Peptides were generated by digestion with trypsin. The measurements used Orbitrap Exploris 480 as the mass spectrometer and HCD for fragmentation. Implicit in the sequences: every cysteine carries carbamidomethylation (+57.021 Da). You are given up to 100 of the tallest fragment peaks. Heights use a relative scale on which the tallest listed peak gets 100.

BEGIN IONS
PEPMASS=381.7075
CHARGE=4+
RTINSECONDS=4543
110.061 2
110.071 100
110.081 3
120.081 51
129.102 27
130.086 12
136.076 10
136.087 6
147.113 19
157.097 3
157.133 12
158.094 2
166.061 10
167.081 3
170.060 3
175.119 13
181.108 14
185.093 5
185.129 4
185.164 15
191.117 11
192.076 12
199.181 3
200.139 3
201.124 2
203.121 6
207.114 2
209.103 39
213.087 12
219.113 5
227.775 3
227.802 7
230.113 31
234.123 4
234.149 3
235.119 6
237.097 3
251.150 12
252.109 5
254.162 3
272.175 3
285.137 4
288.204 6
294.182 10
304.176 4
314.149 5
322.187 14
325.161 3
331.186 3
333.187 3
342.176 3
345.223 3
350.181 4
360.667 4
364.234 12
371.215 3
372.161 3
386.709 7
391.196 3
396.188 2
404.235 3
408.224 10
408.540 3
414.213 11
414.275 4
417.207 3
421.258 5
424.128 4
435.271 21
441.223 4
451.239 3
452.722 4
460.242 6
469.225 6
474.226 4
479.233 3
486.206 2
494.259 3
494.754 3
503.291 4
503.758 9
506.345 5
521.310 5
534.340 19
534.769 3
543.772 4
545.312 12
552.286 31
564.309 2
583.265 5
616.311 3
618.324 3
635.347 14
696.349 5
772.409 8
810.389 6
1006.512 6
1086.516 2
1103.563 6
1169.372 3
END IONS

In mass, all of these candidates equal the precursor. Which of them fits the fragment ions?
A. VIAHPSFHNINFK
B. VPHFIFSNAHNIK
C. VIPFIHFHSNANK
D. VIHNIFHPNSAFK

Candidate A.

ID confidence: 0.99
Interpreted peaks:
147.113  y(1)
294.182  y(2)
408.224  y(3)
521.310  y(4)
635.347  y(5)
772.409  y(6)
386.709  y(6)(2+)
460.242  y(7)(2+)
1006.512  y(8)
503.758  y(8)(2+)
1103.563  y(9)
552.286  y(9)(2+)
414.213  y(10)(3+)
421.258  b(4)
129.102  y(1)-H2O
130.086  y(1)-NH3
391.196  y(3)-NH3
618.324  y(5)-NH3
494.754  y(8)-H2O(2+)
543.772  y(9)-NH3(2+)
185.164  a(2)
157.097  PS-CO internal
157.133  IA-CO internal
167.081  PS-H2O internal
181.108  AH-CO internal
185.093  PS internal
185.129  IA internal
209.103  AH internal
235.119  HP internal
252.109  HN internal
285.137  FH internal
322.187  IAH internal
342.176  NIN internal
479.233  HNIN internal
486.206  SFHN internal
583.265  PSFHN internal
696.349  PSFHNI internal
110.071  immonium H
120.081  immonium F